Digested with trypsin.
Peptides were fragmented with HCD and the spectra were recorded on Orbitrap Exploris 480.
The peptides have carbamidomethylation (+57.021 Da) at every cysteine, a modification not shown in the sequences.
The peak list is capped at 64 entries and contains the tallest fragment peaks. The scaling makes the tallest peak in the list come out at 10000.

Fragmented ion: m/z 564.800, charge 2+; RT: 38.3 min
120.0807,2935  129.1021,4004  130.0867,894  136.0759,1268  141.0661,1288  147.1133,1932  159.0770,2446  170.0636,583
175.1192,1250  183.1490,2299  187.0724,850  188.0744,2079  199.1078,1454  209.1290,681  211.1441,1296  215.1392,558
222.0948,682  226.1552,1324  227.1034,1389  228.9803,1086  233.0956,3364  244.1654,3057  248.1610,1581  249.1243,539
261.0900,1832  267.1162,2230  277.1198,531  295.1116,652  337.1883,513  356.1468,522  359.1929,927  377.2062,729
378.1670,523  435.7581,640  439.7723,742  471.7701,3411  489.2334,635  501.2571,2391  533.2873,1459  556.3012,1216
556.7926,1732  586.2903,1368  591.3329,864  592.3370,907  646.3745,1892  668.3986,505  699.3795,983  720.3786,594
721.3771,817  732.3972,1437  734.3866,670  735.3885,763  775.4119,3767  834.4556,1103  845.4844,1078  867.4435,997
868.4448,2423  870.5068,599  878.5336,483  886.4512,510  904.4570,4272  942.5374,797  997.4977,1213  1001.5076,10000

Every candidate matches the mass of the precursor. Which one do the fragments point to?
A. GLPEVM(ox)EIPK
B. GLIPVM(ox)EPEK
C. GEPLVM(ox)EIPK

Option C: GEPLVM(ox)EIPK. Matched b and y fragment ions: 3 for A, 1 for B and 7 for C.

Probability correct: 98%
Annotated peaks: {"y1-H2O": 129.10, "y8++": 471.77, "y2": 244.17, "a2": 159.08, "y1": 147.11, "y6": 732.40, "y2-H2O": 226.16, "y7": 845.48, "y1-NH3": 130.09, "b2": 187.07, "y8": 942.54, "y8-CH4SO++": 439.77, "y6-CH4SO": 668.40, "y8-CH4SO": 878.53}
Probably co-isolated: MEFETIETK [z=2] - y2 248.16, b2 261.09, y3 377.21, y5 591.33, y6 720.38, y7 867.44